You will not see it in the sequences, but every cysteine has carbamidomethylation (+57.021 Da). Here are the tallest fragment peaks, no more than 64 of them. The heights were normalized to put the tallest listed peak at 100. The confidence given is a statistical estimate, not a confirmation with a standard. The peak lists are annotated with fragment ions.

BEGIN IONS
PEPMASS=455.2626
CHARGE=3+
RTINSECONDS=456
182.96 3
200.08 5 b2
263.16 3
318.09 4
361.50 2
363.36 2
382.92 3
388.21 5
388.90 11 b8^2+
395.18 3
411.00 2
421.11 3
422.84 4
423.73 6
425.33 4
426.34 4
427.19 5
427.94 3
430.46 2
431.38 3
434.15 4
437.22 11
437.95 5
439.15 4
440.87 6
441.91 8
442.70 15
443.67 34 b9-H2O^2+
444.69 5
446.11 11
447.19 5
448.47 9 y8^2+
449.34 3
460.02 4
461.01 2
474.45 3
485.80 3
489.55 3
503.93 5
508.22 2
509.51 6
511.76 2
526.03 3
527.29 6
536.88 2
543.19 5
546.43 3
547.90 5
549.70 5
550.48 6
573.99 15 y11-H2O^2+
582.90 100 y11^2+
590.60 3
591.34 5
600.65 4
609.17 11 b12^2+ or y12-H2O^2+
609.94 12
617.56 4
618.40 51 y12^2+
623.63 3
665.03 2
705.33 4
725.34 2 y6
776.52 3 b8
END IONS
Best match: KAPATGIHKPTDK
Certainty: 0.99
Mods: none | Molecular formula: C60H102N18O18 | Error: +2.9 ppm | Share of listed intensity explained: 50%

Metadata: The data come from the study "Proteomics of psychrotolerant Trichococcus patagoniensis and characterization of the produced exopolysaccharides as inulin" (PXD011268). Sample organism: Trichococcus patagoniensis. The sample: strain: DSM 18806T; material: cells; treatment: growth at 0 °C; extract: French press lysate, in-gel tryptic digest; fraction: gel slice b. The digest was prepared with trypsin. Data were collected with CID fragmentation on LTQ Orbitrap. Fragments were measured at unit resolution, so match them within 0.5 m/z.